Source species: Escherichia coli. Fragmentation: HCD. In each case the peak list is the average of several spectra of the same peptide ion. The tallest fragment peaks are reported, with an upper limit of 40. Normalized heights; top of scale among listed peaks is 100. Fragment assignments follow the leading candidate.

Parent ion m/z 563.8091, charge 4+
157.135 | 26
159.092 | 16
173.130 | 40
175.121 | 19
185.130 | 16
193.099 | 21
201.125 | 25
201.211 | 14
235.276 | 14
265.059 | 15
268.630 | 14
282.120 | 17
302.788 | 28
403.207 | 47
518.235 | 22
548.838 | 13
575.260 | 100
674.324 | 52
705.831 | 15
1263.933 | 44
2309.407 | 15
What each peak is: 175.121: y1 | 403.207: y4 | 518.235: y5 | 575.260: y6 | 674.324: y7 | 201.125: b2 | 173.130: a2 | 157.135: int(AL-CO) | 185.130: int(AL)
Sequences that fit:
1. TVKGGRIFSFTALTVVGDGNGR (0.90)
PTMs: none
Chemical formula: C99H162N30O30
Intensity explained: 61%
Bond coverage: 6 of 21
Protein: Small ribosomal subunit protein uS5 (rpsE, P0A7W1)
Location: 24-45
Organism: Escherichia coli
Residues the ladder does not order: T1-V2, K3-V15, G19-G21